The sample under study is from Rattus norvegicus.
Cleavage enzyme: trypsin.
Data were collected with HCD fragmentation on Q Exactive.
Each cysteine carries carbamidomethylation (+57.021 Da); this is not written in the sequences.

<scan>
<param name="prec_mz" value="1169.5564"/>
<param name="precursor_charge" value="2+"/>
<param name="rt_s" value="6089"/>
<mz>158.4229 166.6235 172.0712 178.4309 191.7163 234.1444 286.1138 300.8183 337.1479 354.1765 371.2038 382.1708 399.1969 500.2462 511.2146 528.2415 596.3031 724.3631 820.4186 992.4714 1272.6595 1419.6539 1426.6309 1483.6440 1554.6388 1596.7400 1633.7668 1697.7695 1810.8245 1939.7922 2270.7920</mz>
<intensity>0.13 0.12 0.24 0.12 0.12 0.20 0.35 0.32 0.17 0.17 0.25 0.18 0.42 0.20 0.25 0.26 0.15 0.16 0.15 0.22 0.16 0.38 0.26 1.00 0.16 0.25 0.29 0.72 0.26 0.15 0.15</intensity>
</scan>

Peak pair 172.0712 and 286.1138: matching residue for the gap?
The distance between the peaks is 114.0426, which fits the residue mass of asparagine (N), 114.0429.

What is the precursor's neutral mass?
The expression (m/z − 1.00728) × 2 evaluates to 2337.098 Da.

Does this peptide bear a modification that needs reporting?
Yes, namely oxidation on M16.

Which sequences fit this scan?
1. GNNIEITLGSDMTNQM[+15.9949]QQLSK - very likely
2. GNNIEITLGSDM[+15.9949]TNQMQQLSK - long shot

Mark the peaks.
b2 at 172.0712, y2 at 234.1444, b3 at 286.1138, a4 at 371.2038, b4-NH3 at 382.1708, b4 at 399.1969, a5 at 500.2462, b5-NH3 at 511.2146, b5 at 528.2415, b7-H2O at 724.3631, y8 at 992.4714, y13-CH4SO at 1419.6539, y12 at 1426.6309, y13 at 1483.6440, y14 at 1596.7400, y15 at 1697.7695